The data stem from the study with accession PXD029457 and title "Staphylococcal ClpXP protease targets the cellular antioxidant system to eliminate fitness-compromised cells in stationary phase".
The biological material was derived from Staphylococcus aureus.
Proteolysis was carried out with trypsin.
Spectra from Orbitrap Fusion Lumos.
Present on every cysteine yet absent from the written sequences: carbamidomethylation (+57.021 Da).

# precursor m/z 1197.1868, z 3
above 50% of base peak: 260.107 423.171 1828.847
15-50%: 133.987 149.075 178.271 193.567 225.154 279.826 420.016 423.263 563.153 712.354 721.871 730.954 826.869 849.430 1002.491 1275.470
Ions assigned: y3 +YLK (423.263) | y6 +SSD (712.354) | b2 +MQ (260.107) | b3 +Y (423.171)
Possible peptides:
* MQYLYADGDNHVFMDNESFEQTELSSDYLK (low, 60%)